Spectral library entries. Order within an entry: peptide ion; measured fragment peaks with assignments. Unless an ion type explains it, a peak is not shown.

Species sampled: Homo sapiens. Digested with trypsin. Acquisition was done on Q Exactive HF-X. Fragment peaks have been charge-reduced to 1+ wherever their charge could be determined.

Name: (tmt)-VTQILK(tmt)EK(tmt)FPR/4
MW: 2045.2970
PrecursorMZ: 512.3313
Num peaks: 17
120.08 169 immonium F
175.12 122 y1
230.17 536 whole tag
255.15 83 y2-NH3
272.17 80 y2
301.24 41 a1
329.24 60 b1
430.29 50 b2
558.35 92 b3
671.43 43 b4
776.50 49 y4
1600.08 44 a8
1628.07 115 b8
1718.08 166 y10
1747.15 80 a9
1775.14 49 b9
2046.31 999 p
Certainty: confident, 99%

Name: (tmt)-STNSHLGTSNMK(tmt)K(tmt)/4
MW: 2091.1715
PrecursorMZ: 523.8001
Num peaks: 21
110.07 999 immonium H
230.17 388 whole tag
317.20 36 b1
376.28 126 y1
418.25 50 b2
504.30 38 a3
532.29 245 b3
591.33 195 a4
601.32 133 b4-H2O
619.33 532 b4
728.39 424 a5
733.54 41 y2
738.38 54 b5-H2O
756.39 191 b5
864.58 37 y3
978.62 44 y4
1065.65 108 y5
1166.70 101 y6
1223.72 628 y7
1318.79 30 y8-H2O
1336.81 276 y8
Certainty: confident, 99%